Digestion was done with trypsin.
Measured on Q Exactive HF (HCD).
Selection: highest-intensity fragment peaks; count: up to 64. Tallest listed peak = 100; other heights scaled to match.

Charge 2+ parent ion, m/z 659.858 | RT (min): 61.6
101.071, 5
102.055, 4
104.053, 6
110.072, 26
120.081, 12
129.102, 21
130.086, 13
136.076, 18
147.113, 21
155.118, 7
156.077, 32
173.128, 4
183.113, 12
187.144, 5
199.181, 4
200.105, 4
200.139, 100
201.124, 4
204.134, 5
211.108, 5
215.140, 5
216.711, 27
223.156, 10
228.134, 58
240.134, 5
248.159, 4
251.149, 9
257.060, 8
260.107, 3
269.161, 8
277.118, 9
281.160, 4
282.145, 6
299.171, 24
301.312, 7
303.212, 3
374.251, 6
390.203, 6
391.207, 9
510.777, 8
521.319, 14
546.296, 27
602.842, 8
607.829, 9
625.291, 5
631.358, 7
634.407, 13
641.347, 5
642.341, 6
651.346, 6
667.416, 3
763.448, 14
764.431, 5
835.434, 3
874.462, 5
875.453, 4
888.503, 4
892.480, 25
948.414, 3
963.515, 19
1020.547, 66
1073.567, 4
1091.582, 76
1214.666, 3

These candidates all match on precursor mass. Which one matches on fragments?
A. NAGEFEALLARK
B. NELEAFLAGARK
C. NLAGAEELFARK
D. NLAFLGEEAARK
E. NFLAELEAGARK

Answer: C
Match counts for b and y ions: 4 for A, 4 for B, 15 for C, 10 for D and 5 for E.

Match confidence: 99%
Labelled peaks: 147.113 y1+, 303.212 y2+, 374.251 y3+, 521.319 y4+, 634.407 y5+, 763.448 y6+, 892.480 y7+, 963.515 y8+, 1020.547 y9+, 510.777 y9++, 1091.582 y10+, 546.296 y10++, 602.842 y11++, 228.134 b2+, 299.171 b3+, 129.102 y1-H2O+, 130.086 y1-NH3+, 875.453 y7-NH3+, 1073.567 y10-H2O+, 211.108 b2-NH3+, 281.160 b3-H2O+, 282.145 b3-NH3+, 200.139 a2+, 651.346 precursor-NH3++, 390.203 int. ELF, 102.055 immonium E, 120.081 immonium F